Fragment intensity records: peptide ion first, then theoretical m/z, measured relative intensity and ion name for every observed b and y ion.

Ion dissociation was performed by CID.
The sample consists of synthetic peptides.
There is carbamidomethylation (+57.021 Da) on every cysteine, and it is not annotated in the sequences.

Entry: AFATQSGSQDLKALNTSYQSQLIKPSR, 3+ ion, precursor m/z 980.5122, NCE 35
290.150 10 b3
359.204 250 y3
391.198 90 b4
464.782 30 y8^2
487.299 250 y4
519.256 40 b5
528.812 20 y9^2
600.383 120 y5
606.288 30 b6
610.343 30 y10^2
653.859 30 y11^2
704.383 60 y12^2
713.467 140 y6
750.342 200 b8
761.405 90 y13^2
817.413 30 b16^2
841.525 60 y7
853.465 210 y15^2
860.929 50 b17^2
878.400 170 b9
917.513 180 y16^2
928.557 150 y8
942.460 40 b18^2
974.055 30 y17^2
993.427 40 b10
1006.490 20 b19^2
1031.568 160 y18^2
1050.006 20 b20^2
1056.616 90 y9
1095.598 130 y19^2
1106.511 60 b11
1114.035 20 b21^2
1139.114 180 y20^2
1167.624 639 y21^2
1170.577 100 b22^2
1211.140 999 y22^2
1219.679 120 y10
1227.119 30 b23^2
1234.606 30 b12
1275.170 110 y23^2
1291.167 20 b24^2
1305.643 50 b13
1306.711 110 y11
1325.693 290 y24^2
1339.693 10 b25^2
1361.212 190 y25^2
1407.759 50 y12
1418.727 50 b14
1521.802 50 y13
1532.770 30 b15
1633.818 10 b16
1634.886 30 y14
1705.923 30 y15
1883.913 10 b18

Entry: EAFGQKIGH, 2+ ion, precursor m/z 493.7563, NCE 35
156.077 130 y1
201.087 110 b2
213.098 150 y2
320.182 130 y6^2
326.182 110 y3
331.169 10 b6^2
348.155 40 b3
393.716 999 y7^2
405.177 20 b4
416.222 30 b8^2
429.235 220 y8^2
454.277 250 y4
533.235 40 b5
582.336 80 y5
639.357 400 y6
661.330 30 b6
774.414 90 b7
786.426 190 y7
831.436 120 b8

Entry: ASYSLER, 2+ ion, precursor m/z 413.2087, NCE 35
159.076 250 b2
175.119 70 y1
304.162 430 y2
322.140 40 b3
334.174 539 y5^2
377.690 80 y6^2
417.246 30 y3
504.278 569 y4
522.256 60 b5
651.298 40 b6
667.341 999 y5
754.373 60 y6

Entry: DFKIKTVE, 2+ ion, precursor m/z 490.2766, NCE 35
148.060 30 y1
247.129 20 y2
263.103 40 b2
348.177 10 y3
359.229 190 y6^2
391.198 30 b3
416.750 60 b7^2
432.763 999 y7^2
476.271 100 y4
504.282 70 b4
589.356 250 y5
632.377 40 b5
717.451 180 y6
733.424 20 b6
832.493 50 b7

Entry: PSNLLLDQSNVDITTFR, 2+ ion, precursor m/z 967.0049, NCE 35
299.135 60 b3
322.187 40 y2
412.219 160 b4
423.235 120 y3
524.283 509 y4
525.303 330 b5
526.772 50 y9^2
637.367 400 y5
638.387 320 b6
752.394 569 y6
753.414 519 b7
851.462 150 y7
874.963 20 y15^2
881.473 160 b8
1052.537 599 y9
1082.548 50 b10
1180.596 569 y10
1181.616 490 b11
1295.623 999 y11
1296.643 759 b12
1408.707 819 y12
1409.727 699 b13
1510.775 50 b14
1521.791 230 y13
1611.822 30 b15
1634.875 40 y14
1758.891 20 b16

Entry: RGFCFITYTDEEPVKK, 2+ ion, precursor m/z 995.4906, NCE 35
374.276 10 y3
471.329 300 y4
521.229 20 b4
573.774 10 b9^2
600.372 80 y5
631.287 20 b10^2
668.297 60 b5
695.808 20 b11^2
729.414 330 y6
735.380 20 y12^2
760.330 10 b12^2
781.381 210 b6
808.856 50 b13^2
844.441 60 y7
858.390 20 b14^2
882.429 130 b7
888.929 10 y14^2
917.440 20 y15^2
922.438 90 b15^2
945.489 60 y8
1045.492 140 b8
1108.552 50 y9
1146.540 110 b9
1209.600 60 y10
1261.567 789 b10
1322.684 20 y11
1390.610 300 b11
1519.652 999 b12
1715.773 300 b14
1833.873 20 y15
1843.868 60 b15